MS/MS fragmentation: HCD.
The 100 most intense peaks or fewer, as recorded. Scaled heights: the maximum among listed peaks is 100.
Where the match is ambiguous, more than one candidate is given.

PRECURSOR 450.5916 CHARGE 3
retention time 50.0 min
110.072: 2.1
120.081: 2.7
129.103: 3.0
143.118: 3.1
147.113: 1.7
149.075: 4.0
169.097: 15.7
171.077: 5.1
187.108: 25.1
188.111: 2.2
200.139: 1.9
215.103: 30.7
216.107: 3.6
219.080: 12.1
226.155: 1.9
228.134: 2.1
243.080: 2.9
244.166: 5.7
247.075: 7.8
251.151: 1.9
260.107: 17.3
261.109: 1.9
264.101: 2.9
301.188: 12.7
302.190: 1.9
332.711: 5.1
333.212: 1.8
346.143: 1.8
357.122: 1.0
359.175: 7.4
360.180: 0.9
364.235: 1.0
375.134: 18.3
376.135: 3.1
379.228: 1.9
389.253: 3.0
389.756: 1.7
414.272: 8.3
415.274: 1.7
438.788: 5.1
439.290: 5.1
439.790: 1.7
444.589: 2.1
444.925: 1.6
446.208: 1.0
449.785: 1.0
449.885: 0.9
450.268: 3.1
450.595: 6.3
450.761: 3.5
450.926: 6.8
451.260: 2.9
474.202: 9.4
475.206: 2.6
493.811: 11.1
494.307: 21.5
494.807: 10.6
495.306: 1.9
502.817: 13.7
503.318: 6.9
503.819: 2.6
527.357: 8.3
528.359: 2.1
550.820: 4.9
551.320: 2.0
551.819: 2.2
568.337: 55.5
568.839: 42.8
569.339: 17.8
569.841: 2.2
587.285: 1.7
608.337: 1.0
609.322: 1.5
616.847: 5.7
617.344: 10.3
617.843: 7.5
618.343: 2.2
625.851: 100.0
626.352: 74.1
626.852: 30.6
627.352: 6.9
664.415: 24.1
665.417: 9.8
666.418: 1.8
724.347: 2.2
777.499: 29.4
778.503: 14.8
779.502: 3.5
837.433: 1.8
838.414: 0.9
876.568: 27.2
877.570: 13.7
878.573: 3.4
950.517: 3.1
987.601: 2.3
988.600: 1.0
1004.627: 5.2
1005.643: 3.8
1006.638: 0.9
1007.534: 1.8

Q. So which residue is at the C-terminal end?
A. K (lysine).

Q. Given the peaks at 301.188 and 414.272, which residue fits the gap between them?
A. A residue mass of 113.084, that of leucine or isoleucine (L/I), matches the observed gap of 113.084.

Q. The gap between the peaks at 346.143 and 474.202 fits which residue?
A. With a residue mass of 128.059, glutamine (Q) matches the gap of 128.059.

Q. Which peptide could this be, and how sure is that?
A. VDMQVLHLLGPK [0.99]

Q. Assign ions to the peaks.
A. 625.851: y11 2+; 626.352: y11 2+ isotope; 568.337: y10 2+; 568.839: y10 2+ isotope; 215.103: b2; 626.852: y11 2+ 2nd isotope; 777.499: y7; 876.568: y8; 187.108: a2; 664.415: y6; 494.307: y9-NH3 2+; 375.134: internal DMQ; 569.339: y10 2+ 2nd isotope; 260.107: internal MQ; 778.503: y7 isotope; 502.817: y9 2+; 877.570: y8 isotope; 301.188: y3; 219.080: internal DM-CO; 494.807: y9-NH3 2+ isotope; 617.344: y11-NH3 2+; 665.417: y6 isotope; 474.202: b4; 414.272: y4; 527.357: y5; 247.075: internal DM; 617.843: y11-NH3 2+ isotope; 359.175: internal MQV; 627.352: y11 2+ 3rd isotope; 503.318: y9 2+ isotope; 450.926: p 3+ isotope; 450.595: p 3+; 616.847: y11-H2O 2+; 244.166: y2; 1004.627: y9; 438.788: y8 2+; 439.290: y8 2+ isotope; 332.711: y6 2+; 216.107: b2 isotope; 779.502: y7 2nd isotope; 878.573: y8 2nd isotope; 376.135: internal DMQ isotope; 129.103: y1-H2O; 389.253: y7 2+; 451.260: p 3+ 2nd isotope; 503.819: y9 2+ 2nd isotope; 475.206: b4 isotope; 987.601: y9-NH3; 618.343: y11-NH3 2+ 2nd isotope; 188.111: a2 isotope; 569.841: y10 2+ 3rd isotope; 528.359: y5 isotope; 110.072: imm(H); 228.134: internal QV; 444.589: p-H2O 3+; 495.306: y9-NH3 2+ 2nd isotope; 379.228: y10 3+; 200.139: internal QV-CO; 226.155: y2-H2O; 251.151: internal LH; 261.109: internal MQ isotope; 302.190: y3 isotope; 666.418: y6 2nd isotope; 346.143: b3; 333.212: y6 2+ isotope; 147.113: y1; 439.790: y8 2+ 2nd isotope; 415.274: y4 isotope; 389.756: y7 2+ isotope; 444.925: p-H2O 3+ isotope; 446.208: a4; 364.235: internal LHL; 988.600: y9-NH3 isotope; 360.180: internal MQV isotope